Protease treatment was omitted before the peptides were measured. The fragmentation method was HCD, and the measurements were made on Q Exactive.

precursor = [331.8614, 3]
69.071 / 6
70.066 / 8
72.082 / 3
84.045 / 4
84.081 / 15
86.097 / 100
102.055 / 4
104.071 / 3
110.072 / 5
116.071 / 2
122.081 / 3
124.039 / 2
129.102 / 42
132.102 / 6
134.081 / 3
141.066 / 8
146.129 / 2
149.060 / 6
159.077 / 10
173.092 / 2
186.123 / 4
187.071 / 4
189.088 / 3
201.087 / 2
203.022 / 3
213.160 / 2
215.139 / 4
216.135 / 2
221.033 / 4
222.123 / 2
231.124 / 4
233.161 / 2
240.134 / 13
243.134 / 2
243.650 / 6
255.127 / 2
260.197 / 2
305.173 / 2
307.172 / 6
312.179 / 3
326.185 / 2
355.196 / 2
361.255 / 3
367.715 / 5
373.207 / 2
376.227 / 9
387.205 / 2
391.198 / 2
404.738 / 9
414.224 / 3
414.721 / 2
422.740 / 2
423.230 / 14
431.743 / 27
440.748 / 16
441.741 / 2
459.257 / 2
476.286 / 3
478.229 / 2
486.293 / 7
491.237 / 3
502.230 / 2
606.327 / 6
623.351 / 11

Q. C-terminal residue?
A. That is lysine (K).

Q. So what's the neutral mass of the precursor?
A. Computed: 992.562 Da. Method: (m/z − 1.00728) × 3.

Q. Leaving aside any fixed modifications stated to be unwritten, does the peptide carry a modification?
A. Nope.

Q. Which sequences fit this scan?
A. IEKHPELK
Conf.: almost certain
Not ruled out: none

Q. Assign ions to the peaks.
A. y2 at 260.197, y4 at 486.293, y4++ at 243.650, y5 at 623.351, y5++ at 312.179, y6++ at 376.227, y7++ at 440.748, b2 at 243.134, y1-H2O at 129.102, y5-NH3 at 606.327, y6-NH3++ at 367.715, y7-H2O++ at 431.743, a2 at 215.139, parent-NH3+++ at 326.185, immonium P at 70.066, immonium E-H2O at 84.045, immonium K-NH3 at 84.081, immonium L/I at 86.097, immonium E at 102.055, immonium H at 110.072